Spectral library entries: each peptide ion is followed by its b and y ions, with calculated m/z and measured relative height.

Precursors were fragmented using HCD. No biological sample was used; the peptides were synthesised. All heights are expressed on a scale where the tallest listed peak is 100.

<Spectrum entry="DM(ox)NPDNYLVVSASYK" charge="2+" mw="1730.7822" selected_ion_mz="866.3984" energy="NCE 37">
<mz>147.113 263.070 310.176 377.113 397.208 468.245 555.277 654.346 753.414 1029.562 1143.604 1258.631 1355.684</mz>
<abundance>24 100 28 21 32 23 93 83 55 25 9 9 12</abundance>
<ann>"y1" "b2" "y2" "b3" "y3" "y4" "y5" "y6" "y7" "y9" "y10" "y11" "y12"</ann>
</Spectrum>

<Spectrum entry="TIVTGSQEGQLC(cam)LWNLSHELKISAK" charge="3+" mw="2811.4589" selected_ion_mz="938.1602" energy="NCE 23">
<mz>147.113 215.139 305.182 314.207 415.255 418.266 463.277 472.277 546.361 559.309 659.445 687.367 816.410 849.953 906.495 970.525 999.035 1012.579 1063.557 1171.102 1239.706 1250.137 1299.671 1425.785</mz>
<abundance>2 100 8 33 15 5 3 3 3 3 3 2 5 8 11 4 22 4 15 15 2 43 23 3</abundance>
<ann>"y1" "b2" "y3" "b3" "b4" "y4" "y8²⁺" "b5" "y5" "b6" "y6" "b7" "b8" "y14²⁺" "y15²⁺" "y16²⁺" "y17²⁺" "y9" "y18²⁺" "y20²⁺" "y11" "y22²⁺" "y23²⁺" "y12"</ann>
</Spectrum>

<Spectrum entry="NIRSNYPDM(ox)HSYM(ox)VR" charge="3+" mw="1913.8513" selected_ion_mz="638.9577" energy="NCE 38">
<mz>175.119 228.134 274.187 384.235 404.692 584.286 585.310 666.294 671.318 748.374 808.377 960.453 1107.489</mz>
<abundance>26 13 7 9 16 13 49 6 41 54 17 100 7</abundance>
<ann>"y1" "b2" "y2" "b3" "y6²⁺" "y4" "b5" "b11²⁺" "y5" "b6" "y6" "b8" "b9"</ann>
</Spectrum>

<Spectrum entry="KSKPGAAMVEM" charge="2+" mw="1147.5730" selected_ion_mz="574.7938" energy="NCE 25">
<mz>150.058 216.134 279.101 344.229 378.169 386.213 435.747 500.268 569.341 640.378 771.418 805.358 870.487 933.453 999.529 1020.485</mz>
<abundance>34 12 26 23 8 23 45 95 7 13 49 23 100 9 43 27</abundance>
<ann>"y1" "b2" "y2" "b3" "y3" "b8²⁺" "b9²⁺" "b10²⁺" "b6" "b7" "b8" "y8" "b9" "y9" "b10" "y10"</ann>
</Spectrum>

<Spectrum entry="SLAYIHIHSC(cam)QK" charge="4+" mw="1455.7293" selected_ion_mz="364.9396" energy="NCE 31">
<mz>147.113 201.123 275.171 330.150 386.692 395.866 435.202 455.222 511.764 522.234 593.295 628.814 659.293 772.377 909.436</mz>
<abundance>46 21 9 8 8 6 22 90 33 60 17 8 100 65 26</abundance>
<ann>"y1" "b2" "y2" "y5²⁺" "y6²⁺" "y9³⁺" "y3" "y7²⁺" "y8²⁺" "y4" "y9²⁺" "y10²⁺" "y5" "y6" "y7"</ann>
</Spectrum>

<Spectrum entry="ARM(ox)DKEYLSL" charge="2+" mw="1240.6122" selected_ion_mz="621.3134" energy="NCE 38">
<mz>132.102 219.134 228.146 309.655 374.176 455.708 490.208 618.303 747.345 910.409</mz>
<abundance>48 100 12 12 40 29 88 39 80 28</abundance>
<ann>"y1" "y2" "b2" "b5²⁺" "b6²⁺" "b7²⁺" "b4" "b5" "b6" "b7"</ann>
</Spectrum>

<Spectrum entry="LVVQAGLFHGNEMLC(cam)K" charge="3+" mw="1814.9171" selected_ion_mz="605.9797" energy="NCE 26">
<mz>147.113 213.160 307.143 312.228 420.228 494.721 511.324 551.268 568.255 624.797 653.308 680.311 688.826 752.855 802.390 851.375 851.924 988.434 1135.502 1305.608 1376.645</mz>
<abundance>3 28 4 4 1 2 1 2 3 1 14 1 35 21 100 5 9 4 3 1 1</abundance>
<ann>"y1" "b2" "y2" "b3" "y3" "y8²⁺" "b5" "y4" "y9²⁺" "y10²⁺" "y11²⁺" "y5" "y12²⁺" "y13²⁺" "y14²⁺" "y7" "y15²⁺" "y8" "y9" "y11" "y12"</ann>
</Spectrum>

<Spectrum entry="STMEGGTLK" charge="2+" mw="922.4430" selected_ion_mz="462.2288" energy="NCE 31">
<mz>147.113 189.087 260.197 361.245 368.189 418.266 418.713 475.287 604.330 735.371 836.418</mz>
<abundance>21 38 13 5 5 6 1 58 83 100 7</abundance>
<ann>"y1" "b2" "y2" "y3" "y7²⁺" "y4" "y8²⁺" "y5" "y6" "y7" "y8"</ann>
</Spectrum>

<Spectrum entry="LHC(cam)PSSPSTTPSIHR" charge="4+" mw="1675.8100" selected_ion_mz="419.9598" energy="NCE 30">
<mz>156.593 175.119 251.150 298.136 305.177 312.178 332.514 355.701 411.181 425.262 449.741 498.267 508.234 512.294 595.266 609.347 682.298 710.394 811.442 898.474</mz>
<abundance>2 26 47 6 52 27 29 11 72 20 7 12 5 24 7 100 7 19 22 22</abundance>
<ann>"y2²⁺" "y1" "b2" "b5²⁺" "y5²⁺" "y2" "y9³⁺" "y6²⁺" "b3" "y3" "y8²⁺" "y9²⁺" "b4" "y4" "b5" "y5" "b6" "y6" "y7" "y8"</ann>
</Spectrum>

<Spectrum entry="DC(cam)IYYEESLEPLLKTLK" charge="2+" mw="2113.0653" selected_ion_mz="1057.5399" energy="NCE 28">
<mz>147.113 260.197 276.065 361.245 389.149 489.340 552.212 602.424 715.276 781.937 812.560 844.318 863.469 920.011 927.945 941.603 973.361 984.487 1000.026 1054.687 1060.393 1141.719 1270.762 1302.519 1399.804 1562.868</mz>
<abundance>18 16 79 35 83 33 56 16 31 20 100 22 54 38 7 43 27 8 31 21 12 39 30 13 28 13</abundance>
<ann>"y1" "y2" "b2" "y3" "b3" "y4" "b4" "y5" "b5" "y13²⁺" "y7" "b6" "y14²⁺" "y15²⁺" "b15²⁺" "y8" "b7" "b16²⁺" "y16²⁺" "y9" "b8" "y10" "y11" "b10" "y12" "y13"</ann>
</Spectrum>

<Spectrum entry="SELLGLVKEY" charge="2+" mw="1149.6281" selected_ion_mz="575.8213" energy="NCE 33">
<mz>182.081 217.082 311.124 330.166 411.242 439.219 443.250 467.784 500.271 538.287 613.356 651.371 708.393 712.424 821.477 934.561 969.562 1063.603</mz>
<abundance>9 100 2 56 1 39 3 1 4 15 4 5 48 2 23 12 5 1</abundance>
<ann>"y1" "b2" "y2" "b3" "y7²⁺" "y3" "b4" "y8²⁺" "b5" "y4" "b6" "y5" "y6" "b7" "y7" "y8" "b9" "y9"</ann>
</Spectrum>

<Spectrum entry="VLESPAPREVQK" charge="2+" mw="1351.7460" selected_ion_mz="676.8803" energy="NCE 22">
<mz>147.113 213.160 275.171 342.202 374.240 429.234 462.767 503.282 506.283 526.287 570.804 597.324 603.828 627.346 756.436 827.473 924.526 979.521 1011.558 1078.589 1140.601 1206.648</mz>
<abundance>20 50 12 25 12 28 23 2 100 2 84 10 15 36 19 5 69 8 29 15 32 21</abundance>
<ann>"y1" "b2" "y2" "b3" "y3" "b4" "y8²⁺" "y4" "y9²⁺" "b5" "y10²⁺" "b6" "b11²⁺" "y11²⁺" "y6" "y7" "y8" "b9" "y9" "b10" "y10" "b11"</ann>
</Spectrum>